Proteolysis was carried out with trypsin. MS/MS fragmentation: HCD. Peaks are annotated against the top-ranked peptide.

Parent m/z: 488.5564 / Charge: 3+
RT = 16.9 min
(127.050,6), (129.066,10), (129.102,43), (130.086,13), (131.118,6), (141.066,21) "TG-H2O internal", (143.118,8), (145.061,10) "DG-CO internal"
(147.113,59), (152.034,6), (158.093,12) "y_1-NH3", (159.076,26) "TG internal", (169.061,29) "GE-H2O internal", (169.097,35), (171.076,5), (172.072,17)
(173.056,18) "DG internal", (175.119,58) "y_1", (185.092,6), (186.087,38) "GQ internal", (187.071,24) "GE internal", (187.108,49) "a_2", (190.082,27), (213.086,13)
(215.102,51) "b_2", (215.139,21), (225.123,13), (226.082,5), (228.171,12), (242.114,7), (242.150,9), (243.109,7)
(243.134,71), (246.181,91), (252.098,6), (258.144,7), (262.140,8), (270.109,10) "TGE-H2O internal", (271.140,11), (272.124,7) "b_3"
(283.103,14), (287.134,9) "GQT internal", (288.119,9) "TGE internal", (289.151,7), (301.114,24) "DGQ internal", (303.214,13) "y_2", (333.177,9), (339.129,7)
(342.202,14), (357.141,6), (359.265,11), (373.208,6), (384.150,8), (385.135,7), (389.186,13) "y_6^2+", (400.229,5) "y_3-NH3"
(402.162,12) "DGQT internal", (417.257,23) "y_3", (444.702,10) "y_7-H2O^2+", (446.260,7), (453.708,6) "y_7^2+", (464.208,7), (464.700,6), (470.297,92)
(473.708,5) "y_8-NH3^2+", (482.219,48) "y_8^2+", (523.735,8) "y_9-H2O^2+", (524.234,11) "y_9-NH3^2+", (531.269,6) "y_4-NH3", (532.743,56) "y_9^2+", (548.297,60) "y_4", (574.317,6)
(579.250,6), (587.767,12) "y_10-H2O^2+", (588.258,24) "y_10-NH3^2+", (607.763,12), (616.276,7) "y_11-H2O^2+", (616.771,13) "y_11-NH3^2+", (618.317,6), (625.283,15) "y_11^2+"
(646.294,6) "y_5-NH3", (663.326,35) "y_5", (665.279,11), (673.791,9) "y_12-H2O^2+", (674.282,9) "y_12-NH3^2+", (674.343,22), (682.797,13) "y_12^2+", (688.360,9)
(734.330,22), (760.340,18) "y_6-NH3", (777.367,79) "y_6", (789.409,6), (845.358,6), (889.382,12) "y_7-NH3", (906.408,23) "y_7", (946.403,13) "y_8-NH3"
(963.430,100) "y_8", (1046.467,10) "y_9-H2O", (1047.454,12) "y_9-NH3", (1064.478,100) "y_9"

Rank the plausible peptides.
  VDGQTGENDMNKR (99%)

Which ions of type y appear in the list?
y1, y2, y3, y4, y5, y6, y7, y8, y9, y11 and y12.

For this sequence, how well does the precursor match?
We calculate m/z 488.5563, so the error is +0.2 ppm.

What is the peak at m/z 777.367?
m/z 777.367 = y_6; the last 6 residues (NDMNKR), charge 1+.

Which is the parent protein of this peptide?
[F-actin]-monooxygenase MICAL2 (MICAL2, O94851), residues 666 to 678.